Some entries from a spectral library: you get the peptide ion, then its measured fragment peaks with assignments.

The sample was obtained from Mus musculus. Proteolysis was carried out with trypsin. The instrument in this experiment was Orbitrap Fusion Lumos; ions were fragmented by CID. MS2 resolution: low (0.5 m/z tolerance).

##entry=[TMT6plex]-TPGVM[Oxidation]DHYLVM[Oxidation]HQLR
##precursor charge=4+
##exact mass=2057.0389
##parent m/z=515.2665
| Product m/z | relative abundance (%) | Annotation |
| :-: | :-: | :-: |
| 755.24 | 1 |  |
| 754.31 | 4 |  |
| 753.51 | 4 | b11++ |
| 738.12 | 2 |  |
| 724.70 | 2 |  |
| 721.65 | 1 |  |
| 706.10 | 1 |  |
| 696.36 | 1 |  |
| 680.97 | 2 |  |
| 680.09 | 7 | b10++ |
| 665.05 | 1 |  |
| 664.27 | 2 |  |
| 660.46 | 1 |  |
| 648.09 | 1 |  |
| 631.44 | 1 |  |
| 630.61 | 5 |  |
| 607.13 | 2 |  |
| 605.00 | 1 |  |
| 599.31 | 3 |  |
| 598.18 | 2 |  |
| 591.15 | 3 |  |
| 585.13 | 1 |  |
| 584.33 | 3 | b4 |
| 573.94 | 3 | b8++ |
| 569.88 | 1 |  |
| 554.26 | 3 |  |
| 553.34 | 5 | y4 |
| 539.47 | 2 |  |
| 538.64 | 3 |  |
| 509.64 | 1 |  |
| 506.43 | 4 |  |
| 504.51 | 1 |  |
| 503.27 | 1 |  |
| 500.95 | 4 |  |
| 499.50 | 100 |  |
| 497.49 | 3 |  |
| 495.10 | 13 |  |
| 493.85 | 1 |  |
| 492.80 | 3 |  |
| 492.08 | 3 |  |
| 488.52 | 1 |  |
| 487.30 | 1 |  |
| 486.30 | 1 | b3 iso1 |
| 485.30 | 3 | b3 |
| 484.20 | 2 |  |
| 483.40 | 15 | b7-H2O++ |
| 478.88 | 3 |  |
| 477.97 | 1 |  |
| 473.38 | 4 |  |
| 470.98 | 2 |  |
| 466.80 | 1 |  |
| 456.98 | 1 |  |
| 416.24 | 4 | y3 |
| 405.10 | 3 |  |
| 383.75 | 1 |  |
| 350.74 | 1 |  |
| 288.20 | 2 |  |
| 277.12 | 2 |  |
| 276.14 | 2 |  |
Reliability: firm, 99%

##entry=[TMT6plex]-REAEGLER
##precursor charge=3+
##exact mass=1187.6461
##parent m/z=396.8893
| Product m/z | relative abundance (%) | Annotation |
| :-: | :-: | :-: |
| 755.44 | 4 |  |
| 674.42 | 8 | y6 |
| 603.27 | 9 | y5 |
| 586.47 | 7 |  |
| 585.33 | 8 |  |
| 569.35 | 15 | b3-NH3 |
| 546.98 | 3 |  |
| 531.39 | 3 |  |
| 530.58 | 3 |  |
| 517.88 | 10 |  |
| 516.96 | 63 |  |
| 516.06 | 34 |  |
| 507.93 | 100 | b7++ |
| 507.11 | 7 |  |
| 499.00 | 3 |  |
| 498.30 | 14 | b2-NH3 |
| 493.88 | 26 |  |
| 486.17 | 3 |  |
| 480.29 | 3 |  |
| 475.28 | 4 | y4 iso1 |
| 474.33 | 38 | y4 |
| 471.33 | 51 |  |
| 454.19 | 3 |  |
| 448.12 | 3 |  |
| 443.35 | 33 | b6++ |
| 429.39 | 22 |  |
| 417.29 | 5 | y3 |
| 415.45 | 3 |  |
| 391.00 | 18 | parent-H2O+++ |
| 388.30 | 7 |  |
| 387.65 | 11 |  |
| 386.81 | 12 | b5++ |
| 385.88 | 2 |  |
| 385.20 | 3 |  |
| 382.96 | 9 |  |
| 382.11 | 6 |  |
| 381.18 | 3 |  |
| 379.99 | 4 |  |
| 379.11 | 4 |  |
| 378.25 | 5 |  |
| 376.88 | 12 |  |
| 375.76 | 5 |  |
| 374.87 | 4 |  |
| 371.30 | 4 |  |
| 369.28 | 5 |  |
| 364.70 | 19 |  |
| 360.65 | 3 |  |
| 358.25 | 25 | b4++ or a1 |
| 353.85 | 8 |  |
| 344.97 | 3 |  |
| 344.26 | 10 |  |
| 304.18 | 12 | y2 |
| 293.84 | 7 |  |
| 285.04 | 3 |  |
| 279.46 | 4 |  |
| 258.06 | 8 | b2++ |
| 249.46 | 4 |  |
| 248.19 | 27 |  |
| 244.12 | 13 |  |
| 230.18 | 3 |  |
| 193.64 | 9 | b1++ |
| 175.11 | 27 | y1 |
| 172.67 | 3 |  |
| 158.07 | 7 |  |
Reliability: firm, 99%

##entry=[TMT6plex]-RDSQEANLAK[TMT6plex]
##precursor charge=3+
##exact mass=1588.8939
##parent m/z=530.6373
| Product m/z | relative abundance (%) | Annotation |
| :-: | :-: | :-: |
| 1090.65 | 4 | y8 iso1 |
| 1089.57 | 7 | y8 |
| 1031.53 | 3 | b7 iso1 |
| 1030.46 | 6 | b7 |
| 916.51 | 5 | b6 |
| 906.62 | 3 |  |
| 903.53 | 4 |  |
| 902.48 | 4 |  |
| 845.46 | 5 | b5 |
| 828.48 | 5 |  |
| 746.51 | 5 | y5 iso1 |
| 745.50 | 16 | y5 |
| 718.51 | 31 |  |
| 717.68 | 32 |  |
| 716.71 | 49 |  |
| 709.96 | 6 |  |
| 709.09 | 5 |  |
| 708.27 | 12 |  |
| 699.42 | 9 | b4-NH3 |
| 681.04 | 7 |  |
| 675.41 | 5 | y4 iso1 |
| 674.42 | 25 | y4 |
| 657.43 | 4 | y4-NH3 |
| 616.88 | 8 |  |
| 608.05 | 23 | b9++ |
| 599.37 | 5 |  |
| 588.31 | 3 | b3 |
| 572.48 | 58 | b8++ |
| 571.45 | 5 |  |
| 570.39 | 3 | b3-H2O |
| 563.67 | 6 |  |
| 561.39 | 4 | y3 iso1 |
| 560.41 | 26 | y3 |
| 558.46 | 26 |  |
| 542.53 | 3 |  |
| 525.00 | 68 | parent-H2O+++ |
| 522.30 | 6 |  |
| 520.78 | 4 |  |
| 519.24 | 6 |  |
| 515.92 | 91 | b7++ |
| 515.13 | 4 |  |
| 507.83 | 5 |  |
| 507.19 | 12 | b7-H2O++ or b7-NH3++ |
| 502.34 | 3 |  |
| 501.55 | 11 |  |
| 498.66 | 7 |  |
| 467.32 | 6 |  |
| 458.76 | 33 | b6++ |
| 450.41 | 4 |  |
| 448.29 | 12 | y2 iso1 |
| 447.34 | 100 | y2 |
| 444.89 | 10 |  |
| 423.27 | 54 | b5++ |
| 414.71 | 7 |  |
| 409.27 | 15 |  |
| 377.31 | 5 | y1 iso1 |
| 376.28 | 40 | y1 |
| 358.76 | 9 | b4++ |
| 350.18 | 5 |  |
| 344.44 | 3 |  |
| 294.68 | 4 | b3++ |
| 251.16 | 19 | b2++ |
| 230.14 | 11 |  |
| 215.21 | 7 |  |
Reliability: firm, 99%